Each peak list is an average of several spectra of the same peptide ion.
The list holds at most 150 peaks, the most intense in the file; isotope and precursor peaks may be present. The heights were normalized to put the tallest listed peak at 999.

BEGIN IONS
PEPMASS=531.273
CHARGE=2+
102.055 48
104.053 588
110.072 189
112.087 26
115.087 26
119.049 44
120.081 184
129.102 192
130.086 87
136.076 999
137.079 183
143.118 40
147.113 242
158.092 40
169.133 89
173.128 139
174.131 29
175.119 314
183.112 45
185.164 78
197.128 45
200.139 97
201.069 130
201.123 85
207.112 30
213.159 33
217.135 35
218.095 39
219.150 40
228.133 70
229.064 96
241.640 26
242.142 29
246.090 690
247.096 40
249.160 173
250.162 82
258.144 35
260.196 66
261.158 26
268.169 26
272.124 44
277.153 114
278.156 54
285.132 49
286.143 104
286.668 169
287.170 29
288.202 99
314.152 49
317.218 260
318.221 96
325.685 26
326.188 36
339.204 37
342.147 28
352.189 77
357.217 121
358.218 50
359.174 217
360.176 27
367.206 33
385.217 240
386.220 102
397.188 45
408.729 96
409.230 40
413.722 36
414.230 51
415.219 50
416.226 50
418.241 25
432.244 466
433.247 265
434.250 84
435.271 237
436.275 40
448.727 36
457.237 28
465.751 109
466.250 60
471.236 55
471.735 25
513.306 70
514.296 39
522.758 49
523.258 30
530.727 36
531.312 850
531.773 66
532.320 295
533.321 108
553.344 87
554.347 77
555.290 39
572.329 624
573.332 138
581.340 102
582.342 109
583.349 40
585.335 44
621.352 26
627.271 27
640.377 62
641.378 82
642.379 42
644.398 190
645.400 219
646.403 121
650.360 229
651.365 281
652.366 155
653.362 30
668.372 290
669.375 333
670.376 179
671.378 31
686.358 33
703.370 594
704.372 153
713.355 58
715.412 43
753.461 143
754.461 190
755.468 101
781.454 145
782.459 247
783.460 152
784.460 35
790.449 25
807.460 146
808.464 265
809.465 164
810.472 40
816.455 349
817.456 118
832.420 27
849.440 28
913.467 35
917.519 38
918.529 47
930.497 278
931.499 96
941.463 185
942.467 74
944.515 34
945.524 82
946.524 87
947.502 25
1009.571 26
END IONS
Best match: MNLMHFLR
Assignment confidence: 0.99
Also possible: none close
Molecular formula: C47H76N14O10S2; Share of listed intensity explained: 32%; Residues the ladder does not order: none
Explained peaks: 246.09 b2, 572.33 y4, 703.37 y5, 104.05 immonium M, 816.46 y6, 175.12 y1, 930.50 y7, 435.27 y3, 359.17 b3, 110.07 immonium H, 120.08 immonium F, 286.67 y4^2, 704.37 y5 13C, 573.33 y4 13C, 817.46 y6 13C, 465.75 y7^2, 288.20 y2, 408.73 y6^2, 229.06 b2-17, 931.50 y7 13C, 352.19 y5^2, 466.25 y7^2 13C, 522.76 prec-17^2, 158.09 y1-17, 436.28 y3 13C, 247.10 b2 13C, 409.23 y6^2 13C, 218.10 a2, 913.47 y7-17, 523.26 prec-17^2 13C, 287.17 y4^2 13C, 457.24 y7-17^2, 342.15 b3-17, 627.27 b5, 360.18 b3 13C, 112.09 immonium R-17, 418.24 y3-17

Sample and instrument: The analysed material came from Escherichia coli. The spectra were recorded with HCD fragmentation.